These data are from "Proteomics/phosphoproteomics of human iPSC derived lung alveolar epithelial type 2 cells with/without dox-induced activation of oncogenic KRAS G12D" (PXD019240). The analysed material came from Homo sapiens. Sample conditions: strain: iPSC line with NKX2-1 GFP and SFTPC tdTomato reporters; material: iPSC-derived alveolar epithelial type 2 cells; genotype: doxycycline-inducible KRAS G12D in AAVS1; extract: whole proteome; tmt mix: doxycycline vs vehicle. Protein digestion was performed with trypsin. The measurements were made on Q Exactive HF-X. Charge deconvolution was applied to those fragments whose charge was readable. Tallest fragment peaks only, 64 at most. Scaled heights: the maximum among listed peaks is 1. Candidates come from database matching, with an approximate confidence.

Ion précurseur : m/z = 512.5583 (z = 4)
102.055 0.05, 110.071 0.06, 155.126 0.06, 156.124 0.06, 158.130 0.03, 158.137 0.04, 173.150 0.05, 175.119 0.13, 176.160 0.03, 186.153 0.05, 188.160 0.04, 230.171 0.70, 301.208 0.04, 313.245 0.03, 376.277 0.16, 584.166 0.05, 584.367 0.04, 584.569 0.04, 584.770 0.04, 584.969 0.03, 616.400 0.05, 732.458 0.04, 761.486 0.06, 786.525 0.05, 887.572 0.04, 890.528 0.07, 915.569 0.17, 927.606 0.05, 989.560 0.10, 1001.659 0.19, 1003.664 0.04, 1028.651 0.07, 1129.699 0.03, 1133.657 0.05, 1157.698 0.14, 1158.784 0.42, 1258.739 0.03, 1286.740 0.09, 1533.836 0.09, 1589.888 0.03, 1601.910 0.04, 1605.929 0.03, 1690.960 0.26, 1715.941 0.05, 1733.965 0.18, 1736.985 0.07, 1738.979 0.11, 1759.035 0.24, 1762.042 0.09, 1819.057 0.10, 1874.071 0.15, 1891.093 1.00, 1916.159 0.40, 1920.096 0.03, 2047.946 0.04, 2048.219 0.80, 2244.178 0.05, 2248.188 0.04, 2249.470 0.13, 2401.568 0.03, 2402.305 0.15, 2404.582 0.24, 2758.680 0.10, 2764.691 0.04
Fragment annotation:
| m/z | ion |
|---|---|
| 376.277 | y1 +K[TMT6plex] |
| 761.486 | y4 +QTR |
| 890.528 | y5 +E |
| 301.208 | b1 +[TMT6plex]-A |
| 786.525 | b3 +QK[TMT6plex] |
| 915.569 | b4 +E |
| 1028.651 | b5 +L |
| 1157.698 | b6 +E |
| 1286.740 | b7 +E |
| 616.400 | y3-NH3 |
| 887.572 | a4 |
| 1129.699 | a6 |
| 1258.739 | a7 |
| 102.055 | immonium E |
| 230.171 | whole tag |
First choice: [TMT6plex]-AQK[TMT6plex]ELEEQTRK[TMT6plex] [high]
PTMs: a TMT 6/10/11-plex tag on the N-terminus, a TMT 6/10/11-plex tag on K3 and a TMT 6/10/11-plex tag on K11
Chemical formula: C80[13C]12H158N21[15N]3O27
Calculated mass: 2046.2042 Da
Precursor error: -0.0 ppm
Share of listed intensity explained: 22%
Bonds covered: 7 of 10
Organism: Homo sapiens
Measured neutral mass: 2046.204 Da
Order not shown by the fragments: Q2-K3, Q8-R10